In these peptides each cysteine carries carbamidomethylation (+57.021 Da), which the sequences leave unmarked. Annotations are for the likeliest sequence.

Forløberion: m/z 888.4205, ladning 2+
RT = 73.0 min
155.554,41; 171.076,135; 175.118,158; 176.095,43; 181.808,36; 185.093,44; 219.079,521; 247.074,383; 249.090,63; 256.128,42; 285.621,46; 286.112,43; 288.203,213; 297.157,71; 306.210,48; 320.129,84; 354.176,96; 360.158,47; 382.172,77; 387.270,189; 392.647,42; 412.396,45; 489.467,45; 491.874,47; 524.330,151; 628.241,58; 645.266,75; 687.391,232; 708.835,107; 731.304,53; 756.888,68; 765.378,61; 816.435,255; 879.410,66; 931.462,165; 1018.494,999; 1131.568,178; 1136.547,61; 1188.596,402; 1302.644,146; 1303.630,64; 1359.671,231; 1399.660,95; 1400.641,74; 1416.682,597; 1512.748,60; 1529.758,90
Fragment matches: 175.118 y1, 288.203 y2, 387.270 y3, 524.330 y4, 687.391 y5, 816.435 y6, 931.462 y7, 1018.494 y8, 1131.568 y9, 1188.596 y10, 1302.644 y11, 1359.671 y12, 1416.682 y13, 708.835 y13^2+, 1529.758 y14, 765.378 y14^2+, 247.074 b2, 360.158 b3, 645.266 b7, 1399.660 y13-17, 1512.748 y14-17, 628.241 b7-17, 219.079 a2, 879.410 prec-18^2+, 286.112 int. GGNG
Best candidate: DMLGGNGISDEYHVIR, 0.99
PTMs: none
Chemical formula: C75H118N22O26S
Theoretical neutral mass: 1774.8308 Da
Bond coverage: 14 of 15
Stretches of unproven order: D1-M2

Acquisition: Taxonomy: Homo sapiens. The enzyme used for digestion was trypsin. Mass spectrometer: Orbitrap Fusion Lumos.